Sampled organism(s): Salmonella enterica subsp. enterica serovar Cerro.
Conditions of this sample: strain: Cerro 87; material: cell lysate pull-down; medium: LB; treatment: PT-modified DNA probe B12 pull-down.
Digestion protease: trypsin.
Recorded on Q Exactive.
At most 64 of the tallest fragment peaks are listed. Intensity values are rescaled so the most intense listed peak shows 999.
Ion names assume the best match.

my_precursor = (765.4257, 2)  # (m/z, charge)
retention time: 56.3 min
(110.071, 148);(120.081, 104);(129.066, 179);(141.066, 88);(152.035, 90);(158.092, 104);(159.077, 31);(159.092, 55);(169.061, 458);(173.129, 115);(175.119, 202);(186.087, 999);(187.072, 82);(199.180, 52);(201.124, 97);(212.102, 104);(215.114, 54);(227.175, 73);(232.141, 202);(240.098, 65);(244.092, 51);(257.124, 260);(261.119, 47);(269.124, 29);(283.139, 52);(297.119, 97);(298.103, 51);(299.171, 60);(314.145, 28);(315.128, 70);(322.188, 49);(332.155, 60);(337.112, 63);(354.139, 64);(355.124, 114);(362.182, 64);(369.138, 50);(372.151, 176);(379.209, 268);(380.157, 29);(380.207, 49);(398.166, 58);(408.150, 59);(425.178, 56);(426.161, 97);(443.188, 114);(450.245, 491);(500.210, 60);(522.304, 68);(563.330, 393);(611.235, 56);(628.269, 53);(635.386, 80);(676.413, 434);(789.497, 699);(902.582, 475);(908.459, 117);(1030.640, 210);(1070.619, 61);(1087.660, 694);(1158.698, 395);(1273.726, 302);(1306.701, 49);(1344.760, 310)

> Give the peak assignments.
120.081 -> immonium F; 129.066 -> AG internal; 158.092 -> a(2); 159.077 -> AD-CO internal; 169.061 -> b(2)-NH3; 175.119 -> y(1); 186.087 -> b(2); 187.072 -> AD internal; 199.180 -> IL-CO internal; 215.114 -> y(2)-NH3; 227.175 -> IL internal; 232.141 -> y(2); 240.098 -> b(3)-NH3; 244.092 -> DAG internal; 257.124 -> b(3); 299.171 -> GQI internal; 315.128 -> QAD internal; 354.139 -> b(4)-H2O; 355.124 -> b(4)-NH3; 362.182 -> y(3)-NH3; 372.151 -> b(4); 379.209 -> y(3); 425.178 -> b(5)-H2O; 426.161 -> b(5)-NH3; 443.188 -> b(5); 450.245 -> y(4); 500.210 -> b(6); 563.330 -> y(5); 628.269 -> b(7); 676.413 -> y(6); 789.497 -> y(7); 902.582 -> y(8); 1030.640 -> y(9); 1087.660 -> y(10); 1158.698 -> y(11); 1273.726 -> y(12); 1344.760 -> y(13)

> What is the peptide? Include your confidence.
{"GQADAGQILLLAFGR": "99%"}

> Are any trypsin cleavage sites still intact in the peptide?
The peptide contains none.

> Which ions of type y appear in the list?
y1, y2, y3, y4, y5, y6, y7, y8, y9, y10, y11, y12 and y13.

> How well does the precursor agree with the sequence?
Error +0.4 ppm vs. calculated m/z 765.4254.